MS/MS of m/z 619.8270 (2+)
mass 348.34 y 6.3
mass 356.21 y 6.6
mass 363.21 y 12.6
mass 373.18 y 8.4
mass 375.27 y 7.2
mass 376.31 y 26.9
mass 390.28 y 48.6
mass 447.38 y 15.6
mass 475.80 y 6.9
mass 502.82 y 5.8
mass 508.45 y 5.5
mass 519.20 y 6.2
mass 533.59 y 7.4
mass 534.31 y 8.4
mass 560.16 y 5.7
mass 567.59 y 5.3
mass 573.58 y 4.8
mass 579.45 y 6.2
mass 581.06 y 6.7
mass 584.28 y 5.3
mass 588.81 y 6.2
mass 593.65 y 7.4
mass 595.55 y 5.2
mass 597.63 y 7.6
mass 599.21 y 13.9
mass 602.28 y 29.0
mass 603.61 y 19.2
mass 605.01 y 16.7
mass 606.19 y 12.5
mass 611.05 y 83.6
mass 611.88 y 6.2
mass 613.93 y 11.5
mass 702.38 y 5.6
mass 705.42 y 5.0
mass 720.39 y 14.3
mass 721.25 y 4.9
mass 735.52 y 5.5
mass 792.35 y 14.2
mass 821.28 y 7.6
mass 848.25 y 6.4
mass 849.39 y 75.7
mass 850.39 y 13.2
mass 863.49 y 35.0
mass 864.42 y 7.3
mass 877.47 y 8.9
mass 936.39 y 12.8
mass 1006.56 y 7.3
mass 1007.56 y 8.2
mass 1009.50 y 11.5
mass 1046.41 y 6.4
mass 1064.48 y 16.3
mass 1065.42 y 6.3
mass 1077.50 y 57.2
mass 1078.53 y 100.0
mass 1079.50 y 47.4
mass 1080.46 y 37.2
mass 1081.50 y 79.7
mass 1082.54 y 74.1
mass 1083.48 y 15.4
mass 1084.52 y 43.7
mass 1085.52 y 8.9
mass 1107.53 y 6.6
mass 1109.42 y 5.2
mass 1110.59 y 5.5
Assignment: (+304.21)-AASWESQR - 99%
Calculated monoisotopic mass: 1237.6376 Da; Bonds covered: 7 of 7; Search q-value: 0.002; From protein: Transcription termination factor 1 (TTF1, Q15361); Position in protein: 175-182; Protein's organism: Homo sapiens; Precursor neutral mass: 1237.639 Da; Residues the ladder does not order: none
Peak identities: a1 (348.34), y3-17 (373.18), b1 (376.31), y3 (390.28), b2 (447.38), y4 (519.20), b3 (534.31), p-18(2+) (611.05), b4-18 (702.38), y5 (705.42), b4 (720.39), b4 iso1 (721.25), y6 (792.35), b5 (849.39), b5 iso1 (850.39), y7 (863.49), y7 iso1 (864.42), b6 (936.39), b7-18 (1046.41), b7 (1064.48), b7 iso1 (1065.42)

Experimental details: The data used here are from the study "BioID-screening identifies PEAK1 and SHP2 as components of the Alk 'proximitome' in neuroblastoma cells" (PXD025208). The sample analysed here came from Homo sapiens. Proteins were digested with trypsin. Acquisition details: instrument Orbitrap Fusion Lumos, fragmentation CID. Fragment m/z values are accurate only to about 0.5.